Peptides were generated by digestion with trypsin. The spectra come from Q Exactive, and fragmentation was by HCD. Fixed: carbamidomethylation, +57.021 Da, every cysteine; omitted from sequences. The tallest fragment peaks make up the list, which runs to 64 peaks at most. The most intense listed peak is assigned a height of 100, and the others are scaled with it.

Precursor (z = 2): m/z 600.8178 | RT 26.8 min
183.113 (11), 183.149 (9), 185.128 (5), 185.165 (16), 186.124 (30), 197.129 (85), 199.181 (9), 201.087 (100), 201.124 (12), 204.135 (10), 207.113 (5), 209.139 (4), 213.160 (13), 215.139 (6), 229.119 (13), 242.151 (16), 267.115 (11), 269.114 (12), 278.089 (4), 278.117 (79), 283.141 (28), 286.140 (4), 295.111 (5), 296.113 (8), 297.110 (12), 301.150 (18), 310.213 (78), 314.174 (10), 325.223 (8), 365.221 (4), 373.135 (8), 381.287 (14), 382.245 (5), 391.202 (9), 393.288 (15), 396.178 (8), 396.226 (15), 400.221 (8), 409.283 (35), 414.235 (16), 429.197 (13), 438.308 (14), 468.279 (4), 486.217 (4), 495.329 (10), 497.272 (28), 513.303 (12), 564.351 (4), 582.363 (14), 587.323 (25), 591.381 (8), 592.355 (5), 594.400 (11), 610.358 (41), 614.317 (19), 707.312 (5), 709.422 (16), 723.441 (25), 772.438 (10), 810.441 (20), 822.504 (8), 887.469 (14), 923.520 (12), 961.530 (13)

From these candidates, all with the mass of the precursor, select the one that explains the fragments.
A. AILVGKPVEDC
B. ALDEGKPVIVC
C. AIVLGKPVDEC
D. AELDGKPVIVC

D
Per candidate, the matched b and y ions number 1 for A, 10 for B, 1 for C and 12 for D.

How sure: 99%
Ions assigned:
201.087: b(2)
278.117: y(2)
286.140: internal LDG
301.150: internal DGK
310.213: internal PVI
314.174: b(3)
325.223: internal KPV
382.245: internal GKPV
391.202: y(3)
409.283: internal PVIV
414.235: internal LDGK
429.197: b(4)
438.308: internal KPVI
486.217: b(5)
587.323: y(5)
614.317: b(6)
772.438: y(7)
810.441: b(8)
887.469: y(8)
923.520: b(9)